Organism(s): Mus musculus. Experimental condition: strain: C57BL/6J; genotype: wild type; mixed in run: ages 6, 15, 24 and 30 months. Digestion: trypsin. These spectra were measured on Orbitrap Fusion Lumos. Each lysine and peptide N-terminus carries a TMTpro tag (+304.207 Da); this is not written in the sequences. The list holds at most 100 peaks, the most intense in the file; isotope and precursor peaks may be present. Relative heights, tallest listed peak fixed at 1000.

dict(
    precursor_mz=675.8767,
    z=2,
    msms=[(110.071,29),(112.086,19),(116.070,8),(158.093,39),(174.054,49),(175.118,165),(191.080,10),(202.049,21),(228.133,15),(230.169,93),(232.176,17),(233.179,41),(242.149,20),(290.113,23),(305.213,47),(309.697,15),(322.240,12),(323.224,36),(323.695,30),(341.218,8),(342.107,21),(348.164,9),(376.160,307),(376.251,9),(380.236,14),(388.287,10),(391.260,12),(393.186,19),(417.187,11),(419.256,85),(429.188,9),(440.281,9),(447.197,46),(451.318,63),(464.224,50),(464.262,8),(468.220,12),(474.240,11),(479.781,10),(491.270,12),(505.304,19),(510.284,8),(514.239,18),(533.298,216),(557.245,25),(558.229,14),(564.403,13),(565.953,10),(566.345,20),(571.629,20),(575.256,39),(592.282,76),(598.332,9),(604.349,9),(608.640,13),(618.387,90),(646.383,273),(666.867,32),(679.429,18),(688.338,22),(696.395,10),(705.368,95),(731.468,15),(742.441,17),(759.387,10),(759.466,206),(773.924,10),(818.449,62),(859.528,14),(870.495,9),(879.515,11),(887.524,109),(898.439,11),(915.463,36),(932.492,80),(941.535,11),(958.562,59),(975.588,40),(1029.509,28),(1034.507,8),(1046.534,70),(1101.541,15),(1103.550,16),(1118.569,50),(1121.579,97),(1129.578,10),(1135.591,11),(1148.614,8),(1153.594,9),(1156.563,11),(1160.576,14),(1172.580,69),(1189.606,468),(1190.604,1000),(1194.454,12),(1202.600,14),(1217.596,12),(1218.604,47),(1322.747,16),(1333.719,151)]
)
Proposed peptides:
#1 NNIIQAW[+31.9898]R - 0.90
PTMs: dioxidation on W7
Formula: C53[13C]7H96N16[15N]2O17
Theoretical neutral mass: 1349.7376 Da
Mass error: +0.9 ppm
Matched intensity: 44%
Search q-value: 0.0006
From protein: Glycine--tRNA ligase (Gars1, Q9CZD3)
Location: 149-156
Order not shown by the fragments: none
Identified fragments:
- 112.086: imm(R-17)
- 158.093: y1-17
- 175.118: y1
- 228.133: internal-NI
- 242.149: internal-IQ
- 290.113: internal-AW[+31.9898]
- 305.213: cleaved tag
- 341.218: internal-NII
- 376.160: y2-17
- 391.260: a1
- 393.186: y2
- 419.256: b1
- 447.197: y3-17
- 464.224: y3
- 505.304: a2
- 533.298: b2
- 575.256: y4-17
- 592.282: y4
- 618.387: a3
- 646.383: b3
- 666.867: precursor-18^2+
- 688.338: y5-17
- 705.368: y5
- 731.468: a4
- 742.441: b4-17
- 759.466: b4
- 818.449: y6
- 859.528: a5
- 870.495: b5-17
- 887.524: b5
- 915.463: y7-17
- 932.492: y7
- 941.535: b6-17
- 958.562: b6